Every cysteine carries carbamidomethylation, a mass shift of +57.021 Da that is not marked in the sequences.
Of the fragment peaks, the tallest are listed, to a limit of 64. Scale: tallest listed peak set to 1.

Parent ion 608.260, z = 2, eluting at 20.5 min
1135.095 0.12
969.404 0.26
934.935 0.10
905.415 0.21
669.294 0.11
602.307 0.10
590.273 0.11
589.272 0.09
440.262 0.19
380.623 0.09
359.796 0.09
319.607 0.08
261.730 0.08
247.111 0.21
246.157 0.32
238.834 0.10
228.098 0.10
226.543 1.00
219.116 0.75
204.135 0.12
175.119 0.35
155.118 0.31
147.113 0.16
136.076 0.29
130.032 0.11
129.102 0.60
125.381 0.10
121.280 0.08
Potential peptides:
  M(+15.99)VGNEGM(+15.99)NFGK (high, 90%)
Mods: oxidation on M1 and oxidation on M7; Theoretical neutral mass: 1214.5060 Da; From protein: Major Facilitator Superfamily protein (CBS1_07285, A0ABX5QSR6); Protein positions: 3-13; Taxon: Fervidobacterium changbaicum; Precursor neutral mass: 1214.505 Da
Assignments: 219.116 a2 | 129.102 y1-H2O | 969.404 y9 | 905.415 y9-CH4SO | 247.111 b2 | 147.113 y1 | 204.135 y2 | 669.294 y6

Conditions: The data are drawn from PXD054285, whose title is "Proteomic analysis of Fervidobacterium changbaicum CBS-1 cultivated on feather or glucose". The sample was sourced from Fervidobacterium changbaicum. Sample conditions: strain: CBS-1; genome: CP026721. The peptides come from proteins digested with trypsin. Instrument | Orbitrap Exploris 480.